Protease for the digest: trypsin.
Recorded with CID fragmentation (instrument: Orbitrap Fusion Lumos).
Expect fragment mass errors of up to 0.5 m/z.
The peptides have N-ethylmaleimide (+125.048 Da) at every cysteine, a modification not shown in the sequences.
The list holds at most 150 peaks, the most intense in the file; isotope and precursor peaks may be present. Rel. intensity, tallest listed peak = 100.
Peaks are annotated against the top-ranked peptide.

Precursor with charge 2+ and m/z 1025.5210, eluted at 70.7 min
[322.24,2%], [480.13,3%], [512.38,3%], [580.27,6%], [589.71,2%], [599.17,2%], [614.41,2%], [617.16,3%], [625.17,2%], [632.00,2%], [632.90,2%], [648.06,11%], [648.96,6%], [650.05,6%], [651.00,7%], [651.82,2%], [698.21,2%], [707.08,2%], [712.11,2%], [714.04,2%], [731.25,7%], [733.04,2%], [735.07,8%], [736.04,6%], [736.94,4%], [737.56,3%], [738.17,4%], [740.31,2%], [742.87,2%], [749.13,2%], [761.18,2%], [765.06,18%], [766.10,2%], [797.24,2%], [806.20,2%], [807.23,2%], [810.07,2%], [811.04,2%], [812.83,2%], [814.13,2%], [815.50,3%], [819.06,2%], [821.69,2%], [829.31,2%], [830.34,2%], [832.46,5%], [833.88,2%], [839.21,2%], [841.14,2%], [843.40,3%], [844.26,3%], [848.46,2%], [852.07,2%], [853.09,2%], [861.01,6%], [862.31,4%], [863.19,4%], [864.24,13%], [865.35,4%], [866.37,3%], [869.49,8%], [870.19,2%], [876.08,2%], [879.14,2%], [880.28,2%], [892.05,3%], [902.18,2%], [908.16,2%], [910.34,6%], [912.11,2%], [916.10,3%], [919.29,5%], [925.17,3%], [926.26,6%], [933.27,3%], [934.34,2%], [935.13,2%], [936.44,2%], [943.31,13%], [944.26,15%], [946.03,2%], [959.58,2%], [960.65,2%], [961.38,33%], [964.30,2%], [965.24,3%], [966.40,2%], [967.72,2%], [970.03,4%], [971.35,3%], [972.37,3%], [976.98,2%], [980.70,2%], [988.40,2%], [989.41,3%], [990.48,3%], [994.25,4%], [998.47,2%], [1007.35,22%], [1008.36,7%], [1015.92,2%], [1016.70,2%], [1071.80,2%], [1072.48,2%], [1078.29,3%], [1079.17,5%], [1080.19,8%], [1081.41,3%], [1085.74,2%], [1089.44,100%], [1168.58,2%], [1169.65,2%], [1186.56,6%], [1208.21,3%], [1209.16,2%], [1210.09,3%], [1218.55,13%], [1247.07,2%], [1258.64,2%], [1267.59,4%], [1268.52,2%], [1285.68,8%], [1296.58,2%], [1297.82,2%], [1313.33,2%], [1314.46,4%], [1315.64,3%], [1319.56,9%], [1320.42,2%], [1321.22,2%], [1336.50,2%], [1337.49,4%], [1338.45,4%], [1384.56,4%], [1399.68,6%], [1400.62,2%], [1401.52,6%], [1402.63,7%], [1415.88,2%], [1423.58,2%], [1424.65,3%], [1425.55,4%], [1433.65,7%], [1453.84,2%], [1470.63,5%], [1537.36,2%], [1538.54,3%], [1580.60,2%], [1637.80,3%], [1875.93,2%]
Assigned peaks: 580.27 is y5, 765.06 is y7 +NA, 864.24 is y8 +V, 1089.44 is y11 +PGA, 1218.55 is y12 +E, 1319.56 is y13 +T, 1433.65 is y14 +N, 1580.60 is y15 +F, 1637.80 is y16 +G, 617.16 is b6, 731.25 is b7 +N, 832.46 is b8 +T, 961.38 is b9 +E, 1186.56 is b12 +PGA, 1285.68 is b13 +V, 1399.68 is b14 +N, 1470.63 is b15 +A, 1875.93 is b19, 599.17 is b6-H2O, 815.50 is b8-NH3, 943.31 is b9-H2O, 944.26 is b9-NH3, 1168.58 is b12-H2O, 1267.59 is b13-H2O, 766.10 is y7 M+1, 865.35 is y8 M+1, 1320.42 is y13 M+1, 1400.62 is b14 M+1
Call: VIVTGFNTEPGAVNAGSNFR (99%)
Calculated mass: 2049.0280 Da; Precursor error: -0.2 ppm; Cleavages seen: 11 of 19; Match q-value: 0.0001